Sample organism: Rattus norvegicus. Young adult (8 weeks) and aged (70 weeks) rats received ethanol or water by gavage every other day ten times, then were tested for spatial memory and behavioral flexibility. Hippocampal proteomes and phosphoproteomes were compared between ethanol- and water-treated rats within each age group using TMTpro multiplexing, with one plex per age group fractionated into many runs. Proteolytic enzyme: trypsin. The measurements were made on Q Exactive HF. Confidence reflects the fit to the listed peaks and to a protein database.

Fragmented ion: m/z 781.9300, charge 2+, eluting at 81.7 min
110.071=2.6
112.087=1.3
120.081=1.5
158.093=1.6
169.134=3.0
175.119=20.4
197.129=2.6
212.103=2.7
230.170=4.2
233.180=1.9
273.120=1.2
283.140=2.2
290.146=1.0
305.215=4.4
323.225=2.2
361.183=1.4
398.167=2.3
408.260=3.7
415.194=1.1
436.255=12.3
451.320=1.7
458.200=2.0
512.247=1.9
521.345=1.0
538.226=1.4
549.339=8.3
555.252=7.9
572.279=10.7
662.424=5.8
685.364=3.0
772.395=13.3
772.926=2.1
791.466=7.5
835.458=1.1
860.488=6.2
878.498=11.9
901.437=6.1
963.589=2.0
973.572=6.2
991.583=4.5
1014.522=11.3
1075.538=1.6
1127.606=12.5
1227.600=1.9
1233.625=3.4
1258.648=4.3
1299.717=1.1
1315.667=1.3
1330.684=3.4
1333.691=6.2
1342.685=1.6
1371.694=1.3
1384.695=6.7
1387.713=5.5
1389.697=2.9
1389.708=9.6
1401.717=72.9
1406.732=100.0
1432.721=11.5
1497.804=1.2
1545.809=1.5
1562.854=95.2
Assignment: (tmtpro)-MILESIPNADR
Probability: 0.99
Mods: a TMTpro tag on the N-terminus | Calculated mass: 1561.8459 Da | Bond coverage: 9 of 10 | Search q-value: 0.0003 | Protein match: N-alpha-acetyltransferase 35, NatC auxiliary subunit (Naa35, Q6DKG0) | Residues: 668-678 | Species: Rattus norvegicus | Order not fixed by the main ion series: P7-N8
Fragment annotation: 112.087 imm R-17, 158.093 y1-17, 175.119 y1, 273.120 y2-17, 283.140 int PNA, 290.146 y2, 305.215 cleaved tag, 361.183 y3, 398.167 int PNAD, 408.260 a1, 436.255 b1, 458.200 y4-17, 521.345 a2, 549.339 b2, 555.252 y5-17, 572.279 y5, 662.424 b3, 685.364 y6, 772.395 y7, 772.926 p-18^2, 791.466 b4, 860.488 b5-18, 878.498 b5, 901.437 y8, 963.589 a6, 973.572 b6-18, 991.583 b6, 1014.522 y9, 1127.606 y10, 1562.854 p